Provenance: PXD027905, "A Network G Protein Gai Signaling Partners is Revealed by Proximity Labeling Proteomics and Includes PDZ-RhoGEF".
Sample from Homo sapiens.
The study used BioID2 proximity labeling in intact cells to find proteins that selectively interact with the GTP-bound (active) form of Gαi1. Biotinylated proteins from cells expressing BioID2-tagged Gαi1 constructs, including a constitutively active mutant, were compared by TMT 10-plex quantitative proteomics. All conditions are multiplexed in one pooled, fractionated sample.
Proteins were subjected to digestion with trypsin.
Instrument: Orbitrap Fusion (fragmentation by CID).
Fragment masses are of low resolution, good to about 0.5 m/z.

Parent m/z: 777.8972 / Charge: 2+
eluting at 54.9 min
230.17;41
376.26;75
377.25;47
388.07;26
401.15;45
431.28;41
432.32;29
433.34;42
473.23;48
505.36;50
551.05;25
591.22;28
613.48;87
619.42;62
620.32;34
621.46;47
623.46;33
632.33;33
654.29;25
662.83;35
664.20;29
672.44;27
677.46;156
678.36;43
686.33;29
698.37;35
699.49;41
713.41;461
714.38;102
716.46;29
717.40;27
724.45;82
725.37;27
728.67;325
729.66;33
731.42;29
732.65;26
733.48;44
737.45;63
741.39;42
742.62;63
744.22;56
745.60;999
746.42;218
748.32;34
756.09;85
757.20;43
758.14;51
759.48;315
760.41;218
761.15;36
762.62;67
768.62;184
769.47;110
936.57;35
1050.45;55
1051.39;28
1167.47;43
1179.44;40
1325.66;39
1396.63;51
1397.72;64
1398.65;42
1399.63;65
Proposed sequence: [TMT6plex]-SAC[Carbamidomethyl]ASTNEEK[TMT6plex] (90%)
Modified residues: a TMT 6/10/11-plex tag on the N-terminus, carbamidomethylation on C3 and a TMT 6/10/11-plex tag on K10; Theoretical neutral mass: 1553.7761 Da; Mass error: +2.4 ppm; Matched intensity: 13%; Bonds covered: 5 of 9; From protein: Histone-lysine N-methyltransferase NSD3 (NSD3, Q9BZ95); Location: 1290-1299; Stretches of unproven order: S1-A2, C3-A4, S5-T6, N7-E8
Peaks accounted for:
376.26 y1
388.07 b2
505.36 y2
591.22 a4
619.42 b4
731.42 y4-NH3
748.32 y4
768.62 prec-H2O++
936.57 y6
1050.45 b8
1051.39 b8 isotope
1167.47 y8
1179.44 b9